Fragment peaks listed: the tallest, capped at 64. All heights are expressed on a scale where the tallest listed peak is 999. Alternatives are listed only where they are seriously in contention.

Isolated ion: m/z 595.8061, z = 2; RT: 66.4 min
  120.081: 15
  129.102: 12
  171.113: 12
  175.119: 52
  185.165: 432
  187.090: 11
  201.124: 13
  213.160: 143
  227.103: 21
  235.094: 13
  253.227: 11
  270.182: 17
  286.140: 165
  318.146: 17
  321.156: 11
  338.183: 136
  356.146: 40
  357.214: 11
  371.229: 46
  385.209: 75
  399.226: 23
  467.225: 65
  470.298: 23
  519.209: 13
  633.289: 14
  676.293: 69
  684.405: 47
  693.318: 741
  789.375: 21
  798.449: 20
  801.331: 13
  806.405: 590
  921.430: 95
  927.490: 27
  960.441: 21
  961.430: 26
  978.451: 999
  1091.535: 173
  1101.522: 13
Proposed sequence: VLGDLPEEYR
P(correct): 0.99
Lower-ranked matches: -
Modified residues: none
Theoretical neutral mass: 1189.5979 Da
Precursor mass error: -0.2 ppm
Explained intensity: 93%
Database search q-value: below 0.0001
Protein: NADH dehydrogenase [ubiquinone] iron-sulfur protein 4, mitochondrial (g.10313, A0A1B6GVE2)
Position in protein: 82-91
Order not fixed by the main ion series: P6-E7
Assigned peaks: {"978.451": "y8", "693.318": "y5", "806.405": "y6", "185.165": "a2", "1091.535": "y9", "286.140": "internal LGD", "213.160": "b2", "338.183": "y2", "921.430": "y7", "385.209": "b4", "676.293": "y5-17", "467.225": "y3", "175.119": "y1", "356.146": "internal PEE", "961.430": "y8-17", "399.226": "internal LGDL", "789.375": "y6-17", "227.103": "internal PE", "960.441": "y8-18", "270.182": "b3", "519.209": "internal PEEY", "171.113": "internal LG", "321.156": "y2-17", "357.214": "a4"}

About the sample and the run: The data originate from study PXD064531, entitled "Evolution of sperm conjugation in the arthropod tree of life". The sample: organism: Cuerna striata; material: spermatostyles (pooled from several males); extract: SDS-PAGE gel slice, in-gel tryptic digest; fraction: gel slice 4. Protease used: trypsin. Data acquired on Orbitrap Fusion Lumos.